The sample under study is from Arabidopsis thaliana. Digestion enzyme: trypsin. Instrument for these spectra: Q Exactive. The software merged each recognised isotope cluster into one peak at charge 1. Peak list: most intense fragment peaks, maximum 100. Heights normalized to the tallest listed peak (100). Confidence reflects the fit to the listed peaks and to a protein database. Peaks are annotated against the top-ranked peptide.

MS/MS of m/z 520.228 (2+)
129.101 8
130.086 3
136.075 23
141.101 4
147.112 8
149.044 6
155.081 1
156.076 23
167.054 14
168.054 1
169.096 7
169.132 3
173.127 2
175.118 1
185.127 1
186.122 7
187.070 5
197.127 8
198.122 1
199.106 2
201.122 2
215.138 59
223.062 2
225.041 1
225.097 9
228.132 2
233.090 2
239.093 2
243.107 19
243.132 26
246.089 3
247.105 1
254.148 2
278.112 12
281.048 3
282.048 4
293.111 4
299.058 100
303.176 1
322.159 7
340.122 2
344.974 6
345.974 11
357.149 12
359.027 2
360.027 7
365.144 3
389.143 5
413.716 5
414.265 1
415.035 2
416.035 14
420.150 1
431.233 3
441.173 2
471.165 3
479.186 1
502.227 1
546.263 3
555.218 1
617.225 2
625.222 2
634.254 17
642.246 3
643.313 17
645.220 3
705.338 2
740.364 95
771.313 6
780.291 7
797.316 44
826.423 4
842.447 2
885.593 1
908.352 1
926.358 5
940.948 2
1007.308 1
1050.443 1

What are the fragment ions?
m/z 136.075: immonium Y
m/z 156.076: y1
m/z 215.138: a2
m/z 225.097: y2-H2O
m/z 243.107: y2
m/z 243.132: b2
m/z 340.122: y3-NH3
m/z 357.149: y3
m/z 365.144: YNS internal
m/z 441.173: YNY internal
m/z 479.186: NYNS internal
m/z 502.227: b4-H2O
m/z 555.218: YNYN internal
m/z 617.225: y5-NH3
m/z 634.254: y5
m/z 780.291: y6-NH3
m/z 797.316: y6
m/z 908.352: y7-H2O
m/z 926.358: y7

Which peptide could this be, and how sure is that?
LEYNYNSH
Assignment confidence: 99%
Other candidates: none found

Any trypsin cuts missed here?
No missed cleavages.